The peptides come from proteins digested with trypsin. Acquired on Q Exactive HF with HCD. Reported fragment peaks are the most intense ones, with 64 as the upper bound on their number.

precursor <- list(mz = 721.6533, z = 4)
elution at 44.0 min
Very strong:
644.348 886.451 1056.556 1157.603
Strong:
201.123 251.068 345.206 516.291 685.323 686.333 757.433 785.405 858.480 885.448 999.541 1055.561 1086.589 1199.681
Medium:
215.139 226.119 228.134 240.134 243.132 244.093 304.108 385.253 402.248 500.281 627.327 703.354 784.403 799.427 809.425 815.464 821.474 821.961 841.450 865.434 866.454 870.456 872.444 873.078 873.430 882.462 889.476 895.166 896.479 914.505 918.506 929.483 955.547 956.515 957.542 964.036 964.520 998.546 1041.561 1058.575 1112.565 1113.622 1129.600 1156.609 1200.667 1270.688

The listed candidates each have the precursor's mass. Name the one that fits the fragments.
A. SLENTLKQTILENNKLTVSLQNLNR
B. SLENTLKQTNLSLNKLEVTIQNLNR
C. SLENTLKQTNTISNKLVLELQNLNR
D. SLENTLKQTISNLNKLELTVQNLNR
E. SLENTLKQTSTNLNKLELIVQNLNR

Option B: SLENTLKQTNLSLNKLEVTIQNLNR.

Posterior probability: 99%
Marked peaks:
| m/z | ion |
|---|---|
| 201.123 | b2+ |
| 402.248 | y3+ |
| 516.291 | y4+ |
| 627.327 | y5-NH3+ |
| 644.348 | y5+ |
| 757.433 | y6+ |
| 821.474 | y14++ |
| 841.450 | y7-NH3+ |
| 858.480 | y7+ |
| 895.166 | y23+++ |
| 896.479 | b8-H2O+ |
| 914.505 | b8+ |
| 957.542 | y8+ |
| 964.036 | b17++ |
| 1055.561 | b19-NH3++ |
| 1086.589 | y9+ |
| 1112.565 | b10-NH3+ |
| 1113.622 | y19++ |
| 1129.600 | b10+ |
| 1199.681 | y10+ |